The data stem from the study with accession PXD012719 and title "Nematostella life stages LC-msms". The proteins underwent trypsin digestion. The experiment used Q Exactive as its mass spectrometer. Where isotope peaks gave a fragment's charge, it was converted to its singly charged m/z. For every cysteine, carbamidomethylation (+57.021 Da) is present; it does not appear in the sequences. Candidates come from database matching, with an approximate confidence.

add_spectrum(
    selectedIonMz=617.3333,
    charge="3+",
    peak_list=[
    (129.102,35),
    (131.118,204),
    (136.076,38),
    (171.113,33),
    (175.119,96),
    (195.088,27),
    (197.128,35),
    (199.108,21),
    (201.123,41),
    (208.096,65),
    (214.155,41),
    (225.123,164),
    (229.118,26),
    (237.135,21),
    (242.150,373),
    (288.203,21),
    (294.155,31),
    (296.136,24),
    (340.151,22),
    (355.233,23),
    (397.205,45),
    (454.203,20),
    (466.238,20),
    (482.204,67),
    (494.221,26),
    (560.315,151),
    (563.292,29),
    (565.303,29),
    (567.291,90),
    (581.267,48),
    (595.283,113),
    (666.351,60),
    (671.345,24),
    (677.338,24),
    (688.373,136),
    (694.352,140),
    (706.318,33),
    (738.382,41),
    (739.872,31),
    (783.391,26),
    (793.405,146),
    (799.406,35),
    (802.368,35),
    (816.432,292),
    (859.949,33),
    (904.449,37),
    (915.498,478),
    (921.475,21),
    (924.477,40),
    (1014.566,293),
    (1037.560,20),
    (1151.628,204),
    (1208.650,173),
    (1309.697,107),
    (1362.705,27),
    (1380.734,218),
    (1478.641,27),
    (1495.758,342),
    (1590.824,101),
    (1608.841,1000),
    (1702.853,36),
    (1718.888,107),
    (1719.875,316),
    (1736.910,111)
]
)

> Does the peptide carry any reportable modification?
No modification to report.

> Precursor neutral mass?
(m/z − 1.00728) × 3 = 1848.978 Da.

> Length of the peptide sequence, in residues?
Number of residues: 17.

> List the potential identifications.
IQLDATGHVVQQGNTLR
Certainty: firm

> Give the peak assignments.
175.119 [y1+] | 195.088 [internal-GH] | 201.123 [internal-LD-CO] | 214.155 [a2+] | 225.123 [b2-NH3+] | 229.118 [internal-LD] | 237.135 [internal-HV] | 242.150 [b2+] | 288.203 [y2+] | 294.155 [internal-GHV] | 296.136 [internal-TGH] | 355.233 [b3+] | 560.315 [y5+] | 671.345 [y6-NH3+] | 688.373 [y6+] | 739.872 [y14-NH3++] | 799.406 [y7-NH3+] | 816.432 [y7+] | 859.949 [y16-H2O++] | 915.498 [y8+] | 1014.566 [y9+] | 1151.628 [y10+] | 1208.650 [y11+] | 1309.697 [y12+] | 1380.734 [y13+] | 1495.758 [y14+] | 1590.824 [y15-H2O+] | 1608.841 [y15+] | 1718.888 [y16-H2O+] | 1719.875 [y16-NH3+] | 1736.910 [y16+]

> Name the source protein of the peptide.
Xaa-Pro dipeptidyl-peptidase C-terminal domain-containing protein (NEMVEDRAFT_v1g136834, A7SXL0), residues 490 to 506.